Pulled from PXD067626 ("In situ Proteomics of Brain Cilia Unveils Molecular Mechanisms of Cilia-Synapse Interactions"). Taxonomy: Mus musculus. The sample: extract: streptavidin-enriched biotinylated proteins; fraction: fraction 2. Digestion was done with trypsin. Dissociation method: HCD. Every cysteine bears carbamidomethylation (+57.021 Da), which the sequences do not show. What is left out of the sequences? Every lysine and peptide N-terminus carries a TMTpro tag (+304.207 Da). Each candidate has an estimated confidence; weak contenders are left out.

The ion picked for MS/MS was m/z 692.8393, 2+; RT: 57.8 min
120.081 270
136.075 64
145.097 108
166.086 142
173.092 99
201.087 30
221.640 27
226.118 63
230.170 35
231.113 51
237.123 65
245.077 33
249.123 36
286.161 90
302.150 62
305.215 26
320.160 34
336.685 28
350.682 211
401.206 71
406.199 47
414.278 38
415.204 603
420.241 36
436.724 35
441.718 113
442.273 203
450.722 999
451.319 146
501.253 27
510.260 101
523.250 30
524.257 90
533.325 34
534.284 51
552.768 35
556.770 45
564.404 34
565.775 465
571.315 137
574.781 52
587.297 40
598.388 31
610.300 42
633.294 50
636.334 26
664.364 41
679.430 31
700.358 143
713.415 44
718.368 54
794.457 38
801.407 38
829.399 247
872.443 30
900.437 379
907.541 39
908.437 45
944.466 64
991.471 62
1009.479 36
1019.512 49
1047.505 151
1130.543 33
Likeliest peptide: HEEEAFTAF - 0.99
Mods: only the fixed ones
Formula: C57[13C]7H90N12[15N]2O20
Calculated mass: 1383.6631 Da
Intensity explained: 72%
Cleavages seen: 8 of 8
Species: Mus musculus
Observed mass: 1383.664 Da
Peptide ends: one end was not made by the enzyme
Residues the ladder does not order: none
Labelled peaks: imm F (120.081); int(TA-CO) (145.097); y1 (166.086); int(TA) (173.092); int(EA) (201.087); int(FT-H2O) (231.113); y2 (237.123); int(FT) (249.123); whole tag (305.215); y3-H2O (320.160); b4-H2O^2 (406.199); a1 (414.278); b4^2 (415.204); b5-H2O^2 (441.718); b1 (442.273); b5^2 (450.722); b6^2 (524.257); b7-H2O^2 (565.775); b2 (571.315); b7^2 (574.781); b8^2 (610.300); b3 (700.358); a4 (801.407); b4 (829.399); a5 (872.443); b5 (900.437); a6 (1019.512); b6 (1047.505); b7-H2O (1130.543)